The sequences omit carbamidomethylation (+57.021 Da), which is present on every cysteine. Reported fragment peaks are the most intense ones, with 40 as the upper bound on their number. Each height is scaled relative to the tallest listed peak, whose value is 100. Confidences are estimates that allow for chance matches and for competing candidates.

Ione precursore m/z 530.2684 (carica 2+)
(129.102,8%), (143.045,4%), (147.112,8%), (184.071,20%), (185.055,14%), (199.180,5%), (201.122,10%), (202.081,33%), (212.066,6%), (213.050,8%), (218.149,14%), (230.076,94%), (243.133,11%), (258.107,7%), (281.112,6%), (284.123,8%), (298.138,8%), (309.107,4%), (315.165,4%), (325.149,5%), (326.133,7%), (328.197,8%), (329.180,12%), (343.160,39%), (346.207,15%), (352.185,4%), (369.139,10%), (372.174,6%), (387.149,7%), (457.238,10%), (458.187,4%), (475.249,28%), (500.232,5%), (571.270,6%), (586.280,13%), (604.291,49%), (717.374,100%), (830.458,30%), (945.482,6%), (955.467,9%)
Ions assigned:
129.102 y1-H2O+
147.112 y1+
201.122 y2-NH3+
202.081 a2+
212.066 b2-H2O+
213.050 b2-NH3+
218.149 y2+
230.076 b2+
243.133 LE internal
258.107 EQ internal
315.165 a3+
325.149 b3-H2O+
326.133 b3-NH3+
328.197 y3-H2O+
329.180 y3-NH3+
343.160 b3+
346.207 y3+
369.139 EEQ-H2O internal
372.174 LEE internal
387.149 EEQ internal
457.238 y4-H2O+
458.187 EEQA internal
475.249 y4+
500.232 LEEQ internal
586.280 y5-H2O+
604.291 y5+
717.374 y6+
830.458 y7+
945.482 y8+
Best match: NDILEEQAK
Conf.: 0.99
PTMs: none; Formula: C44H74N12O18; Matched intensity: 86%

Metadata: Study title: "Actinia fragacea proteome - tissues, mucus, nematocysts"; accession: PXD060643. Sample species: Actinia fragacea. Sample conditions: extract: SDT buffer protein extract, trypsin digest. The digesting enzyme was trypsin. The spectra come from Q Exactive HF, and fragmentation was by HCD.